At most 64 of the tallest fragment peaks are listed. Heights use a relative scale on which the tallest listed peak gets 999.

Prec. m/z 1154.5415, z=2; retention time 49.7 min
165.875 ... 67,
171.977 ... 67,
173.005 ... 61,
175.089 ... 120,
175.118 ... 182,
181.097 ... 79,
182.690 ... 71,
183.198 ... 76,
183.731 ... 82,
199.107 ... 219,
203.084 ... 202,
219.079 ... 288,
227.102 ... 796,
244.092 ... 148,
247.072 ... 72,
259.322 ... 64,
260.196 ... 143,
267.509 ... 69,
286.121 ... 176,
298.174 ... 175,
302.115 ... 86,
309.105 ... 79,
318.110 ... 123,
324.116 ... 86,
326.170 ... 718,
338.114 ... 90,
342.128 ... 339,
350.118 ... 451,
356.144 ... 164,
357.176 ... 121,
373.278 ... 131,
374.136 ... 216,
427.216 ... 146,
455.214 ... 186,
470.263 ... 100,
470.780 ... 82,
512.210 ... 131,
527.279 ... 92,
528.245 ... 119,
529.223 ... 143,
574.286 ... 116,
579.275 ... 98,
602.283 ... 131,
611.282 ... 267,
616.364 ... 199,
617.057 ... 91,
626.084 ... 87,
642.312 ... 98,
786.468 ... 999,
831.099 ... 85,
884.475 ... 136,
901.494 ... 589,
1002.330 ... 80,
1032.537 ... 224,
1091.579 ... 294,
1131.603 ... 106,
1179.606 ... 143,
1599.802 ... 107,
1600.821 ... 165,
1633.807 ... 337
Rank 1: MAM[Oxidation]PEVPEDIFMDGLNELLK (prob. 55%) / M[Oxidation]AMPEVPEDIFMDGLNELLK (prob. 45%)
Positional isomers that this scan does not fully resolve.
Organism: Flavobacterium johnsoniae
Precursor neutral mass: 2307.068 Da
Fragment ions (best match): 175.09 a(2) | 203.08 b(2) | 260.20 y(2) | 286.12 b(3)-CH4SO | 324.12 int. PED-H2O | 326.17 int. PEV | 342.13 int. PED | 350.12 b(3) | 357.18 int. LNE | 373.28 y(3) | 374.14 int. M[Oxidation]PE | 455.21 int. EVPE | 602.28 int. PEDIF | 611.28 b(6)-CH4SO | 616.36 y(5) | 786.47 y(7) | 884.48 y(8)-NH3 | 901.49 y(8) | 1032.54 y(9) | 1179.61 y(10) | 1633.81 y(14)

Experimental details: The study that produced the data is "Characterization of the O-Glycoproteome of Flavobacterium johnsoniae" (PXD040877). Biological source: Flavobacterium johnsoniae UW101. The sample: strain: UW101; material: soluble fraction; extract: SDS-PAGE gel bands, trypsin digest. Digestion of the proteins employed trypsin. Instrument: Orbitrap Fusion Lumos.